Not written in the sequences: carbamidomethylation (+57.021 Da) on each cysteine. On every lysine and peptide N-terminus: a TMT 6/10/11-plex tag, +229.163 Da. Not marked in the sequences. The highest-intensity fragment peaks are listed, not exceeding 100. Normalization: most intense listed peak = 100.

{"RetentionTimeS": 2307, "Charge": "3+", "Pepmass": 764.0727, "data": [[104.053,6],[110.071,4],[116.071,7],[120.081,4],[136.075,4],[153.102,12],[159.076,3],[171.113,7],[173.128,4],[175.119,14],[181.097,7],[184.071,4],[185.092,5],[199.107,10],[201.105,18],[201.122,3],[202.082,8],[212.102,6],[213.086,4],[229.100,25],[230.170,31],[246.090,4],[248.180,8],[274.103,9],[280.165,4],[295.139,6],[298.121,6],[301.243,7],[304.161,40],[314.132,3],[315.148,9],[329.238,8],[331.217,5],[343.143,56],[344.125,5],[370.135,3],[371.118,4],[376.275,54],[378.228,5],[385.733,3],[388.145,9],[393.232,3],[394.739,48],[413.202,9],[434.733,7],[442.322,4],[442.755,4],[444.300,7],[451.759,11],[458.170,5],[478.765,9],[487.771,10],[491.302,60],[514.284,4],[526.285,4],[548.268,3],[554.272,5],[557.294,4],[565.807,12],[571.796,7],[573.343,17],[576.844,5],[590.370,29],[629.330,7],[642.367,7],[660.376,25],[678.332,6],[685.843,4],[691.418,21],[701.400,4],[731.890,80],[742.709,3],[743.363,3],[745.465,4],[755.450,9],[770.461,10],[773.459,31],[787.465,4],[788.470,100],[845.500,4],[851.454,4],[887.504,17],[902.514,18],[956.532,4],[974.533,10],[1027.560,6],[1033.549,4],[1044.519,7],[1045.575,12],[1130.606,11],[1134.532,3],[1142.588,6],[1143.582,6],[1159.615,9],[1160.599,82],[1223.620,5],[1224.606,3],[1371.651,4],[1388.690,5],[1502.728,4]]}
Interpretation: TLESINSADPMNPTVDK
Est. probability: 99%
Monoisotopic mass: 2289.1928 Da; Precursor error: +1.5 ppm; Matched intensity: 71%; Bonds covered: 16 of 16; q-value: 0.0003; Neutral mass: 2289.196 Da; Specificity: one end was not made by the enzyme; Residues the ladder does not order: none
Identified fragments: 788.470 is y5 | 1160.599 is b9 | 491.302 is y2 | 343.143 is internal PMN | 376.275 is y1 | 394.739 is y5(2+) | 773.459 is b5 | 230.170 is tag ion | 590.370 is y3 | 229.100 is internal PM | 660.376 is b4 | 691.418 is y4 | 201.105 is internal PM-CO | 902.514 is y6 | 887.504 is b6 | 573.343 is b3 | 1045.575 is b8 | 565.807 is y8(2+) | 1130.606 is y8 | 451.759 is y6(2+) | 199.107 is internal PT | 770.461 is y5-H2O | 974.533 is b7 | 388.145 is internal NSAD | 274.103 is internal SAD | 413.202 is internal PTVD | 755.450 is b5-H2O | 202.082 is internal NS | 171.113 is internal PT-CO | 181.097 is internal PT-H2O | 642.367 is b4-H2O | 444.300 is b2 | 1027.560 is b8-H2O | 1143.582 is b9-H2O M+1 | 212.102 is internal NP | 104.053 is immonium M | 1142.588 is b9-H2O | 185.092 is internal DP-CO | 344.125 is internal DPM | 331.217 is b1 | 458.170 is internal DPMN | 1388.690 is b11 | 246.090 is internal MN | 1033.549 is y7 | 184.071 is internal NS-H2O | 213.086 is internal DP | 442.755 is y6-H2O(2+) | 745.465 is a5 | 557.294 is y8-NH3(2+) | 1502.728 is b12 | 956.532 is b7-H2O | 173.128 is internal SI-CO | 385.733 is y5-H2O(2+) | 159.076 is internal SA | 201.122 is internal SI

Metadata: Source organism: Oceanidesulfovibrio marinus. Sample conditions: run type: fraction series; strain: CS1; material: cells. Cleaved with trypsin. These are HCD spectra acquired on Q Exactive Plus.